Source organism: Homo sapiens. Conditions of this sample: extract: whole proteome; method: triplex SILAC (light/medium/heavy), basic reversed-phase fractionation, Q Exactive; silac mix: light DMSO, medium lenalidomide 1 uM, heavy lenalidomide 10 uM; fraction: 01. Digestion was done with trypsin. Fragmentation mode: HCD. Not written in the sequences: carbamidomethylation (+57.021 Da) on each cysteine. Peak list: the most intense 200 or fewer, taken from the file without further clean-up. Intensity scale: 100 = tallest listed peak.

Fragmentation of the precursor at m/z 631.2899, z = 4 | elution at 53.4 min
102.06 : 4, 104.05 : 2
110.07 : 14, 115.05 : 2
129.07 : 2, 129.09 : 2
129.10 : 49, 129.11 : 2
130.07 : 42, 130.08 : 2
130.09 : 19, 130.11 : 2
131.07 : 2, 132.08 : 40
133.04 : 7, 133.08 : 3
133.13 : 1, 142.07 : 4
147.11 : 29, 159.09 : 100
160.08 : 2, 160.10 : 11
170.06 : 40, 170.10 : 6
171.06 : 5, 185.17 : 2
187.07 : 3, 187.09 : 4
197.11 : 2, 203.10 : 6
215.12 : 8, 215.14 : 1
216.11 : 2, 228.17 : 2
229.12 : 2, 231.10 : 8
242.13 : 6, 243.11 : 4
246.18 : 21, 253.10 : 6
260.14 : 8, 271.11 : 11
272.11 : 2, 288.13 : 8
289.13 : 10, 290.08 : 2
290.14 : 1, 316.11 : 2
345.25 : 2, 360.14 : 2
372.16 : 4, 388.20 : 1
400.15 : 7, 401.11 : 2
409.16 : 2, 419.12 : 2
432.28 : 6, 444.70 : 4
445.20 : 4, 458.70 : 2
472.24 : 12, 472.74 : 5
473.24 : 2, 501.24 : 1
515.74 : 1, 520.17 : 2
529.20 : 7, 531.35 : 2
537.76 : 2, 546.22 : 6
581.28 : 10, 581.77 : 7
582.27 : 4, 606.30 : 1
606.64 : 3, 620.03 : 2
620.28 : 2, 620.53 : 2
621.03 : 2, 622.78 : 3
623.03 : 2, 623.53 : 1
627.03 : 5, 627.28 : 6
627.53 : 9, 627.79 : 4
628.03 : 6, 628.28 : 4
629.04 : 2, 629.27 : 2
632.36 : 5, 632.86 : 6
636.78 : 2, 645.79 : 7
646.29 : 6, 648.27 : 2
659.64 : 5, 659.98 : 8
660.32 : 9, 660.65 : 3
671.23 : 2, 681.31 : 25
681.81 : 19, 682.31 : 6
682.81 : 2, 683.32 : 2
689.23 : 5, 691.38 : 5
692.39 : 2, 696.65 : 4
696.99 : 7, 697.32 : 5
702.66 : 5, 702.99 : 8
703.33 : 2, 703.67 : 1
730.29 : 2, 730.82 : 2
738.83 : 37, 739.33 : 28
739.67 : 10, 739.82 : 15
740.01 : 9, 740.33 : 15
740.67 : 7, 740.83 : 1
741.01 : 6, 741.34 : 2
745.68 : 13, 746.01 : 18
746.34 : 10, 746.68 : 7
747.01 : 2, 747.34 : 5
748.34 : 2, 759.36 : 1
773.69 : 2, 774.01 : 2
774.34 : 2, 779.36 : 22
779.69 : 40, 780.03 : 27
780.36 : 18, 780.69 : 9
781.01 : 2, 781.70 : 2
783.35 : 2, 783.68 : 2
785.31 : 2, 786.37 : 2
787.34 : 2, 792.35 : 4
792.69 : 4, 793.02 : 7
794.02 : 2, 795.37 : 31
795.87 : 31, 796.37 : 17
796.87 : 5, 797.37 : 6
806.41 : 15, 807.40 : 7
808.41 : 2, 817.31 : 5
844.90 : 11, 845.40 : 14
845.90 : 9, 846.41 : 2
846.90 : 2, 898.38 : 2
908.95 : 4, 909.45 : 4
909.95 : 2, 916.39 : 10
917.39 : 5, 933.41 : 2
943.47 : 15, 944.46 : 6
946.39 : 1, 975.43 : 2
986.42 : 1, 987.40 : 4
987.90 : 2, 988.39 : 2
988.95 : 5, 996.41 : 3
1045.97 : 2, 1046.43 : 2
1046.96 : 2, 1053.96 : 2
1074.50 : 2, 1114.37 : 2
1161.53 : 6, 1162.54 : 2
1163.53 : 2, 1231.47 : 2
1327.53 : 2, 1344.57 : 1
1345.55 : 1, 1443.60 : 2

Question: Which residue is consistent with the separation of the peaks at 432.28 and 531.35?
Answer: The gap is 99.07, which matches valine (V), residue mass 99.07.

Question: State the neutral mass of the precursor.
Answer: Neutral mass: 2521.130 Da; formula: (m/z − 1.00728) × 4.

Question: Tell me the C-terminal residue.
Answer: Lysine, i.e. K.

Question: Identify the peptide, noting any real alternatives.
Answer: WTEECKVLDAESMHDCVSVVK (99%)

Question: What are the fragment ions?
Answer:
102.06,imm E
104.05,imm M
110.07,imm H
129.10,y1-H2O
130.09,y1-NH3
133.04,imm C(cam)
147.11,y1
159.09,imm W
160.10,imm W iso1
187.07,int DA
203.10,int TE-CO
228.17,y2-H2O
229.12,int LD
231.10,int TE
246.18,y2
260.14,a2
288.13,b2
289.13,int CK
290.08,int EC
290.14,int CK iso1
316.11,int DAE
345.25,y3
360.14,int TEE
388.20,int CKV
401.11,int EEC-H2O
409.16,b6-NH3++
419.12,int EEC
432.28,y4
458.70,b7-NH3++
472.24,y8++
472.74,y8++ iso1
473.24,y8++ iso2
520.17,int TEEC
531.35,y5
537.76,y9++
546.22,b4
606.30,y16+++
627.03,parent-NH3++++
627.28,parent-NH3++++ iso1
627.53,parent-NH3++++ iso2
627.79,parent-NH3++++ iso3
645.79,y11++
646.29,y11++ iso1
659.64,y17+++
659.98,y17+++ iso1
660.32,y17+++ iso2
660.65,y17+++ iso3
681.31,b11++
681.81,b11++ iso1
682.31,b11++ iso2
682.81,b11++ iso3
691.38,y6
692.39,y6 iso1
702.66,y18+++
702.99,y18+++ iso1
703.33,y18+++ iso2
703.67,y18+++ iso3
738.83,y13++
739.33,y13++ iso1
739.82,y13++ iso2
745.68,y19+++
746.01,y19+++ iso1
746.34,y19+++ iso2
746.68,y19+++ iso3
779.36,y20+++
779.69,y20+++ iso1
780.03,y20+++ iso2
780.36,y20+++ iso3
786.37,y14-H2O++
795.37,y14++
795.87,y14++ iso1
796.37,y14++ iso2
796.87,y14++ iso3
806.41,y7
807.40,y7 iso1
808.41,y7 iso2
817.31,b6-NH3
844.90,y15++
845.40,y15++ iso1
908.95,y16++
909.45,y16++ iso1
909.95,y16++ iso2
916.39,b15++
933.41,b7
943.47,y8
944.46,y8 iso1
987.40,b16-H2O++
987.90,b16-H2O++ iso1
988.39,b16-H2O++ iso2
996.41,b16++
1074.50,y9
1161.53,b9
1162.54,b9 iso1
1344.57,b11-NH3

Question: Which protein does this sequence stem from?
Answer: E3 ubiquitin-protein ligase HUWE1 (HUWE1, Q7Z6Z7), residues 2651 to 2671.

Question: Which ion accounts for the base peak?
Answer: m/z 159.09 = imm W; the immonium ion of tryptophan.

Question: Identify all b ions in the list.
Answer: b2, b4, b7, b9, b11, b15 and b16.